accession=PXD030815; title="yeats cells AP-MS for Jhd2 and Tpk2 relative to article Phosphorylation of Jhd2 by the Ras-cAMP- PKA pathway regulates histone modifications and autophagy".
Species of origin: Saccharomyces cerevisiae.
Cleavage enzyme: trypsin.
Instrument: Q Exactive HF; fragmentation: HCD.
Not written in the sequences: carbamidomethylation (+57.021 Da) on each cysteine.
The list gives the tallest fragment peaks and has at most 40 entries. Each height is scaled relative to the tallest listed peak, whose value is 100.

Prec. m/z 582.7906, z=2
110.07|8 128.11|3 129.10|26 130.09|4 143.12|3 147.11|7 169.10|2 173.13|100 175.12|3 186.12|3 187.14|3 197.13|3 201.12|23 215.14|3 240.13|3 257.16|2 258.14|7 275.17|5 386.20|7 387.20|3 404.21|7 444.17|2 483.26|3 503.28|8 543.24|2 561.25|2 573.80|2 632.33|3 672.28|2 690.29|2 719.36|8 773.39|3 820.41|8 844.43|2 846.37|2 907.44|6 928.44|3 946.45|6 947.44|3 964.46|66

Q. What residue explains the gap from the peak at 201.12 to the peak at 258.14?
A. Gap 57.02: glycine (G), residue mass 57.02.

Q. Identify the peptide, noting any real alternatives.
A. TVGSTSEVEQK [0.99]

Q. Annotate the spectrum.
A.
ion	m/z
y(1)	147.11
y(2)	275.17
y(3)	404.21
y(4)	503.28
y(5)	632.33
y(6)	719.36
y(7)	820.41
y(8)	907.44
y(9)	964.46
b(2)	201.12
b(3)	258.14
y(1)-H2O	129.10
y(1)-NH3	130.09
y(2)-H2O	257.16
y(3)-H2O	386.20
y(9)-H2O	946.45
y(9)-NH3	947.44
b(3)-H2O	240.13
a(2)	173.13

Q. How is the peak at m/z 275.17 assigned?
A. m/z 275.17: y(2), the last 2 residues (QK), charge 1+.

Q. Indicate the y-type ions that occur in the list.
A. y1, y2, y3, y4, y5, y6, y7, y8 and y9.

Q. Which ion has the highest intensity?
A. What appears at m/z 173.13 is a(2), namely the first 2 residues (TV), charge 1+, minus CO.

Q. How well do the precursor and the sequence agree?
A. The calculated m/z is 582.7908, so the error is -0.3 ppm.